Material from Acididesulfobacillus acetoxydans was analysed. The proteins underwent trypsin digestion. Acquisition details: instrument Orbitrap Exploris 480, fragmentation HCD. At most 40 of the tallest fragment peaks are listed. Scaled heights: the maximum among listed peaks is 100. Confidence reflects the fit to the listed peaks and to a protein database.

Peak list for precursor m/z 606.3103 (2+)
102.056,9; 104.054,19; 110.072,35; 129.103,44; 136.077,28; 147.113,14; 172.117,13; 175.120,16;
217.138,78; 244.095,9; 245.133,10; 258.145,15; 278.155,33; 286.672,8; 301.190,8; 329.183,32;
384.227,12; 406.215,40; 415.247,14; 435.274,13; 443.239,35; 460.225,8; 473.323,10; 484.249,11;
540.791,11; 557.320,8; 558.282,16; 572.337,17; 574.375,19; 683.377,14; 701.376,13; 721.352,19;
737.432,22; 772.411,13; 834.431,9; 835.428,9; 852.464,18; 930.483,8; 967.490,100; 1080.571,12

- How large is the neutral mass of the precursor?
  Multiplying (m/z − 1.00728) by 2 gives a neutral mass of 1210.606 Da.

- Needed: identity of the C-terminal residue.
  Arginine [R].

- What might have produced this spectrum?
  {"MIDDYTAKVR": 0.99}

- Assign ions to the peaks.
  175.120: y1, 473.323: y4, 574.375: y5, 737.432: y6, 852.464: y7, 967.490: y8, 484.249: y8^2+, 1080.571: y9, 540.791: y9^2+, 245.133: b2, 835.428: y7-NH3, 217.138: a2, 301.190: internal-TAK, 104.054: imm M, 136.077: imm Y
Looks chimeric with: RAGSAPKDQAQDQETHGGATSSAAEHFLR, charge 5, m/z 605.50; its peaks: 435.274: y3, 443.239: b5, 572.337: y4, 701.376: y5, 772.411: y6, 930.483: y8